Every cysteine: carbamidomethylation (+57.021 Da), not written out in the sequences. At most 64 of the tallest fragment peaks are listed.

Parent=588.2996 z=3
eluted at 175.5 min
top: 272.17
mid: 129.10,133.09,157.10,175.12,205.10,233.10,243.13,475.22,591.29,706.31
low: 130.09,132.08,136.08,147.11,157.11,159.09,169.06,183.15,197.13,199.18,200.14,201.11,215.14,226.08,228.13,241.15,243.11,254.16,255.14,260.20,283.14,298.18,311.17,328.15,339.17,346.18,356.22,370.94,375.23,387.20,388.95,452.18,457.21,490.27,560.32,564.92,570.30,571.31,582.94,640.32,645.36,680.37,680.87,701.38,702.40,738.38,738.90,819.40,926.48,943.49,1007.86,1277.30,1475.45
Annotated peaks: y1-H2O+ 157.11; y1+ 175.12; int. IN-CO 200.14; a2+ 205.10; int. LE-CO 215.14; int. IN 228.13; b2+ 233.10; int. NQ 243.11; int. LE 243.13; y2-H2O+ 254.16; y2-NH3+ 255.14; y2+ 272.17; b3+ 346.18; int. LEL 356.22; y3+ 387.20; b4-H2O+ 457.21; b4+ 475.22; b5-H2O+ 570.30; y5+ 591.29; b6+ 701.38; y6+ 706.31; y7+ 819.40; b8+ 943.49
Ranking: {"TMLELINQLDGFDPR via the M+1 peak": 0.90}
Matched intensity: 70%

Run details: Source organism: Homo sapiens. Sample conditions: material: colon mucosal biopsy (sigmoid colon); clinical group: healthy; treatment: snap frozen; time: 0 min before stabilization; method: label-free nanoLC-MS/MS, Q Exactive Plus, positive HCD. The digestion used trypsin. Fragmentation was done with HCD.